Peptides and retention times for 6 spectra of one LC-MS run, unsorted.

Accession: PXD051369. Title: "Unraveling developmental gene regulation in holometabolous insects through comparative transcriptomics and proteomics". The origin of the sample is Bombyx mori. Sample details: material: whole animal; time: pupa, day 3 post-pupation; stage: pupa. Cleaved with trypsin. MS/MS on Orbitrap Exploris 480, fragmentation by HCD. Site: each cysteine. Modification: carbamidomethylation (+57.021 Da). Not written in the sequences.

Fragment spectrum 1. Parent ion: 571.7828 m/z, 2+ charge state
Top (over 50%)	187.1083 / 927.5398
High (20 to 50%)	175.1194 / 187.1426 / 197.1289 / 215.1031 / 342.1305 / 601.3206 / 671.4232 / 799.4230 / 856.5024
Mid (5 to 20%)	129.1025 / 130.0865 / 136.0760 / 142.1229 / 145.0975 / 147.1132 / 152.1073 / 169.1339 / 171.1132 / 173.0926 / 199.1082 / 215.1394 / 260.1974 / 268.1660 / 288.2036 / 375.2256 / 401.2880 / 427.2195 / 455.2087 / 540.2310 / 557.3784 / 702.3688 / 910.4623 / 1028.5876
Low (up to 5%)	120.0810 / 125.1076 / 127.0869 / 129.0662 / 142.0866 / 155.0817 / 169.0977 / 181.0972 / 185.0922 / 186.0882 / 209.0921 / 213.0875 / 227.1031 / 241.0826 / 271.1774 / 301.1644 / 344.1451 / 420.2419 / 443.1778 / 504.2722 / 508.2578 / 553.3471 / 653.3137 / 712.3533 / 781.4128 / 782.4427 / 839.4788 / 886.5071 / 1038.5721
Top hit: DVEPTPEDIK (prob. 99%)
Explained peaks: y1-H2O at 129.1025, y1-NH3 at 130.0865, y1 at 147.1132, a2 at 187.1083, b2 at 215.1031, y2 at 260.1974, y5++ at 301.1644, PED internal at 342.1305, b3 at 344.1451, y3 at 375.2256, VEPT internal at 427.2195, TPED internal at 443.1778, y4 at 504.2722, PTPED internal at 540.2310, y5 at 601.3206, PTPEDI internal at 653.3137, y6 at 702.3688, y7-H2O at 781.4128, y7 at 799.4230, y8-H2O at 910.4623
Retention time: 50.8 min

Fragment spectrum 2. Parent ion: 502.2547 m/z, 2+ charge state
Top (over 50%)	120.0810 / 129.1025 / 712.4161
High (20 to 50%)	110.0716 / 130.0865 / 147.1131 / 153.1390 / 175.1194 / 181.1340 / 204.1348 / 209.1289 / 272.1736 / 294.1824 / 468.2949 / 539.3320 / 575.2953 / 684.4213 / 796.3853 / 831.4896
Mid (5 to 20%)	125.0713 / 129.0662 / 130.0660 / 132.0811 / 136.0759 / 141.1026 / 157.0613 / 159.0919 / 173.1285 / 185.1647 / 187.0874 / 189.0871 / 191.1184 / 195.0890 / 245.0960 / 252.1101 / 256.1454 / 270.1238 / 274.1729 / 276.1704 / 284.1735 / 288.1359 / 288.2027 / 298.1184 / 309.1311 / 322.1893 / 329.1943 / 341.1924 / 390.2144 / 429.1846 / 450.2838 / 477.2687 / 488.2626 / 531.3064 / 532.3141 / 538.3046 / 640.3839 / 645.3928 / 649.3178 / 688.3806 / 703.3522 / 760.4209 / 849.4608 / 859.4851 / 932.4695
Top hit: EWLSFGHK (prob. 99%)
Explained peaks: imm. H at 110.0716, imm. F at 120.0810, y1-H2O at 129.1025, y1-NH3 at 130.0865, y1 at 147.1131, imm. W at 159.0919, y2 at 284.1735, a2 at 288.1359, b2-H2O at 298.1184, y3 at 341.1924, y4 at 488.2626, y5 at 575.2953, y6 at 688.3806
Retention time: 64.1 min

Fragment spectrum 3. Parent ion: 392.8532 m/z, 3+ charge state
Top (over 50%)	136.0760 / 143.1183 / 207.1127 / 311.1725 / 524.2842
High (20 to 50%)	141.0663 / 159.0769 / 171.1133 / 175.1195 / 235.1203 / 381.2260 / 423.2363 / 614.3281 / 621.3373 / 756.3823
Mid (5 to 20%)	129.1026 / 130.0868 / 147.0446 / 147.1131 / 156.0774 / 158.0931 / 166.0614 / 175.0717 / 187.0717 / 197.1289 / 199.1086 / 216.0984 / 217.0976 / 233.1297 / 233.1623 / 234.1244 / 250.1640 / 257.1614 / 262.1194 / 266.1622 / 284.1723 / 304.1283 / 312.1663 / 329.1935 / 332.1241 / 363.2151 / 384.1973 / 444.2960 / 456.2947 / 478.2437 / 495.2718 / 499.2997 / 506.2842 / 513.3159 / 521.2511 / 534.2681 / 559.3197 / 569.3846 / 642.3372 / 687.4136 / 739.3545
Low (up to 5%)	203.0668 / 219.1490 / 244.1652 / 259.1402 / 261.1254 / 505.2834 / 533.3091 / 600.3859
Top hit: ADSFNFNPHK (prob. 99%)
Explained peaks: y1-H2O at 129.1026, y1-NH3 at 130.0868, y1 at 147.1131, a2 at 159.0769, b2 at 187.0717, y2-H2O at 266.1622, y2 at 284.1723, y3-H2O at 363.2151, y3 at 381.2260, y4-NH3 at 478.2437, y4 at 495.2718, y5 at 642.3372, y6-NH3 at 739.3545, y6 at 756.3823
Retention time: 47.3 min

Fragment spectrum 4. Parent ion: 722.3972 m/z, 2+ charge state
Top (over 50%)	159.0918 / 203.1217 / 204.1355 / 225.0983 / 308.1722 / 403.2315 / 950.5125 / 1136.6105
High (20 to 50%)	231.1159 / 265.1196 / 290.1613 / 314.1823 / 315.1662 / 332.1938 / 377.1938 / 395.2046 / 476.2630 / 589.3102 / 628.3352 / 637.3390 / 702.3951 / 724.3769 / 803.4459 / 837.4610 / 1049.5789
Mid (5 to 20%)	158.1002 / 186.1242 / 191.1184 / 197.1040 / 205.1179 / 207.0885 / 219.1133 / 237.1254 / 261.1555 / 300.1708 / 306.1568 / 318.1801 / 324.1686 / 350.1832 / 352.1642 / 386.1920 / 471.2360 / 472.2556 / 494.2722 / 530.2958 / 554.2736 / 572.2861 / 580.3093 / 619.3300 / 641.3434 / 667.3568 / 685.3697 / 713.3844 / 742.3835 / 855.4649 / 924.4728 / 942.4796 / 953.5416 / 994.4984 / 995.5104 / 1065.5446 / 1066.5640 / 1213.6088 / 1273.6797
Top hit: AVHSVFTLWAQGK (prob. 90%)
Explained peaks: imm. W at 159.0918, y2-H2O at 186.1242, HS-CO internal at 197.1040, y2 at 204.1355, HS-H2O internal at 207.0885, HS internal at 225.0983, b3-H2O at 290.1613, LW internal at 300.1708, VHS-H2O internal at 306.1568, b3 at 308.1722, y3-H2O at 314.1823, y3-NH3 at 315.1662, VHS internal at 324.1686, y3 at 332.1938, b4-H2O at 377.1938, b4 at 395.2046, y4 at 403.2315, HSVF internal at 471.2360, TLWA internal at 472.2556, b5-H2O at 476.2630, b5 at 494.2722, y5-NH3 at 572.2861, y5 at 589.3102, y11-H2O++ at 628.3352, y11++ at 637.3390, b6 at 641.3434, y6-NH3 at 685.3697, y6 at 702.3951, precursor-H2O++ at 713.3844, b7-H2O at 724.3769, b7 at 742.3835, y7 at 803.4459, b8-H2O at 837.4610, b8 at 855.4649, y8 at 950.5125, y9 at 1049.5789, y10 at 1136.6105, y11 at 1273.6797
Retention time: 84.3 min

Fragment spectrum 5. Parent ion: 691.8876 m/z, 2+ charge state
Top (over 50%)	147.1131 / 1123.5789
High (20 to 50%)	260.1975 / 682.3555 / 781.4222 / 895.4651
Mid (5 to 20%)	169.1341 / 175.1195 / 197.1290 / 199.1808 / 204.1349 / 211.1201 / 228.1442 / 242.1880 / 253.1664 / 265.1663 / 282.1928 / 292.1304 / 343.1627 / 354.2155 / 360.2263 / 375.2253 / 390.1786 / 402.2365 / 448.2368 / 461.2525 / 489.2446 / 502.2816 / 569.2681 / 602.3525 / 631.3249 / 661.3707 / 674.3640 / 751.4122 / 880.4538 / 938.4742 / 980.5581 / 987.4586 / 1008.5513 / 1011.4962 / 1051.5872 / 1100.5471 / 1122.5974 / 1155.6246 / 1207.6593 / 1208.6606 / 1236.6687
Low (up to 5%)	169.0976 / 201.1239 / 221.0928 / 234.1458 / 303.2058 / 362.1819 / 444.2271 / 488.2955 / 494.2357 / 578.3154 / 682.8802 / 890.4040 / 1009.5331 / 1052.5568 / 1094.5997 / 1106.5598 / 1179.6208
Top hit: ARPEDIVNLDLK (prob. 99%)
Explained peaks: y1 at 147.1131, b2-NH3 at 211.1201, b2 at 228.1442, y2-H2O at 242.1880, y2 at 260.1975, NLD internal at 343.1627, y3 at 375.2253, b8++ at 448.2368, b5 at 569.2681, y10++ at 578.3154, y5 at 602.3525, b6 at 682.3555, precursor-H2O++ at 682.8802, b7 at 781.4222, b8 at 895.4651, a9 at 980.5581, b9 at 1008.5513, b10-NH3 at 1106.5598, b10 at 1123.5789, y10 at 1155.6246, a11 at 1208.6606, b11 at 1236.6687
Retention time: 75.4 min

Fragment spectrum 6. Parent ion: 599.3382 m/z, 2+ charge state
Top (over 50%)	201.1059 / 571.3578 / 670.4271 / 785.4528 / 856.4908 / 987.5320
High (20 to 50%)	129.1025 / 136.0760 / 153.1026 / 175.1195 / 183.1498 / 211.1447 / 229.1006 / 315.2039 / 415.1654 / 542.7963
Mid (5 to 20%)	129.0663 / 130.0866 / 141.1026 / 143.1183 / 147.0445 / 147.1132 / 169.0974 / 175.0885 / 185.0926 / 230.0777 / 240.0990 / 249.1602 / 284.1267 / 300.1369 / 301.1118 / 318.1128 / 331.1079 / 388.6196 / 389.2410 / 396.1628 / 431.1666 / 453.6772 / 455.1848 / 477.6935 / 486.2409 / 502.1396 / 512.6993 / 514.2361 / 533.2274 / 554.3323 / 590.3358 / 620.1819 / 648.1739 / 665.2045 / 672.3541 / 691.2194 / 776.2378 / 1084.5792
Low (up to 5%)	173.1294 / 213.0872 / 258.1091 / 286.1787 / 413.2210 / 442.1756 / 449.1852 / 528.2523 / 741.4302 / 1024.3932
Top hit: LPMADVPTVVR (prob. 99%)
Explained peaks: y1 at 175.1195, a2 at 183.1498, PM-CO internal at 201.1059, b2 at 211.1447, PM internal at 229.1006, PMA internal at 300.1369, MAD internal at 318.1128, b4 at 413.2210, PMAD internal at 415.1654, PMADV internal at 514.2361, b5 at 528.2523, y10++ at 542.7963, y5-NH3 at 554.3323, y5 at 571.3578, precursor-H2O++ at 590.3358, y6 at 670.4271, y7 at 785.4528, y8 at 856.4908, y9 at 987.5320, y10 at 1084.5792
Retention time: 82.7 min